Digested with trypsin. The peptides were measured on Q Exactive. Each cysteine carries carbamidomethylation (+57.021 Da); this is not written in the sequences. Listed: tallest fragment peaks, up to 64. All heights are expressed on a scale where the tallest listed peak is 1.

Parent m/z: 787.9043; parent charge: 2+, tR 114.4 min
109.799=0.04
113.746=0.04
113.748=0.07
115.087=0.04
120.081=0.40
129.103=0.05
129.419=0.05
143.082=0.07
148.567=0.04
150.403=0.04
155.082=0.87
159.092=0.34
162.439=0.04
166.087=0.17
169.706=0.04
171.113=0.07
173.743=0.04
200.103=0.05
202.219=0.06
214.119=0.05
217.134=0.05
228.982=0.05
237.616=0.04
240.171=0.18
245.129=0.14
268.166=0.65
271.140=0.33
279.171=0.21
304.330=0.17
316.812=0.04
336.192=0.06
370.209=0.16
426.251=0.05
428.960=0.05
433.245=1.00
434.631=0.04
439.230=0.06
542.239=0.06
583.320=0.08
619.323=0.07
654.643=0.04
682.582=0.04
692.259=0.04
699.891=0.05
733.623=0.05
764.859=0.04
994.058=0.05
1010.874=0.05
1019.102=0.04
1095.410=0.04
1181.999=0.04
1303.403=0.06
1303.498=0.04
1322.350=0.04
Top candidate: AAQVNVEPFWPGLF
Certainty: 99%
Modified residues: none
Elemental formula: C77H107N17O19
Calculated monoisotopic mass: 1573.7929 Da
Intensity explained: 72%
Backbone bonds with an ion: 9 of 13
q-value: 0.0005
Precursor neutral mass: 1573.794 Da
Peptide ends: one end was not made by the enzyme
Order taken from the database: N5-V6, E7-F9
Peaks accounted for: 433.245 (y4), 155.082 (internal PG), 268.166 (internal PGL), 120.081 (imm F), 159.092 (imm W), 271.140 (b3), 279.171 (y2), 166.087 (y1), 370.209 (b4), 245.129 (internal PF), 583.320 (b6), 619.323 (y5), 143.082 (b2), 171.113 (internal GL), 336.192 (y3), 214.119 (internal VN), 200.103 (internal AQ), 217.134 (internal PF-CO), 115.087 (a2)